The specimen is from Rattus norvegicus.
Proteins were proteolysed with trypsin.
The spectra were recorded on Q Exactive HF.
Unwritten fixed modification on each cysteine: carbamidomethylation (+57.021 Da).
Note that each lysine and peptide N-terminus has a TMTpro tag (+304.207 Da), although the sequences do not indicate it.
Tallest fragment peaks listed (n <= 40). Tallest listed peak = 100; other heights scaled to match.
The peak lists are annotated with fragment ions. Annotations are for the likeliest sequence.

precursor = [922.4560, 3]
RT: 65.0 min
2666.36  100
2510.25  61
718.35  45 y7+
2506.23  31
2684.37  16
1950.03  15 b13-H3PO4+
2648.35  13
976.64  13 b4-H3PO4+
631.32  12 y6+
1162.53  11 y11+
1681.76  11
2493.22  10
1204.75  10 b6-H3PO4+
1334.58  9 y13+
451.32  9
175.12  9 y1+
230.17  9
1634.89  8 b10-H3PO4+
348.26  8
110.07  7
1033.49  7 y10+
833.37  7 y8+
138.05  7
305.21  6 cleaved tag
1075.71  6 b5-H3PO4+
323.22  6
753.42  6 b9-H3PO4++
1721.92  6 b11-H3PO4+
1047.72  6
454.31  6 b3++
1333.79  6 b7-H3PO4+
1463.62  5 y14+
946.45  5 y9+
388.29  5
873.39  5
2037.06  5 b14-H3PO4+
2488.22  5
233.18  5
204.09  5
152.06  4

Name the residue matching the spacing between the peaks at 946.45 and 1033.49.
The peaks are 87.04 apart, matching serine (S) with residue mass 87.03.

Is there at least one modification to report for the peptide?
Yes. Modification list: phosphorylation on S4.

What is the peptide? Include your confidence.
  KVAS(ph)VEEGDESLDSPGSQSR (prob. 99%)

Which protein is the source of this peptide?
Phosphoinositide phospholipase C (Plch2, A0A8I6GLE1), residues 742 to 761.